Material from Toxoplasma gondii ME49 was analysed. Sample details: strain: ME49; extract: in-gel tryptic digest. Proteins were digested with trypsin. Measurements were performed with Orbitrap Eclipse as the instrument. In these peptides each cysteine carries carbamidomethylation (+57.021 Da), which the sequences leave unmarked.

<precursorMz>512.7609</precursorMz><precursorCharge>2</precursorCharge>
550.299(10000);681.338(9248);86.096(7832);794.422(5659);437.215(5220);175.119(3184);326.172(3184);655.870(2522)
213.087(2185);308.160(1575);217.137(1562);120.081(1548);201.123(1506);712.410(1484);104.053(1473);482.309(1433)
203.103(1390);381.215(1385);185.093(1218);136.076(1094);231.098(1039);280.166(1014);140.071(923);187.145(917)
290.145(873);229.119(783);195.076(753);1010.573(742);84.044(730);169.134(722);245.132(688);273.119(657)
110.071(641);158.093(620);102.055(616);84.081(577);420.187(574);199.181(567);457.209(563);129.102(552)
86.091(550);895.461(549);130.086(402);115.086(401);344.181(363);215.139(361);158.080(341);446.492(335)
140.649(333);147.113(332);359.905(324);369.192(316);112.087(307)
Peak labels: 84.044: Imm-E-18, 86.096: Imm-L/I, 102.055: a1, 104.053: Imm-M, 112.087: Imm-R-17, 120.081: Imm-F, 158.093: y1-17, 175.119: y1, 187.145: internal TL-28, 203.103: a2, 213.087: b2-18, 215.139: internal TL, 217.137: internal LM-28, 231.098: b2, 245.132: internal LM, 273.119: y2-17, 290.145: y2, 326.172: b3-18, 344.181: b3, 420.187: y3-17, 437.215: y3, 457.209: b4-18, 550.299: y4, 681.338: y5, 794.422: y6, 895.461: y7
Best candidate: ETLMLFDR (99%)
Mods: none; Calculated mass: 1023.5059 Da; Error: +1.3 ppm; Intensity explained: 73%; Bonds covered: 7 of 7; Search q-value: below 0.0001; Protein: Serine/threonine-protein phosphatase (TGME49_251850, S8GAA8); Location: 680-687; Protein's organism: Toxoplasma gondii; Neutral mass: 1023.507 Da; Order not fixed by the main ion series: none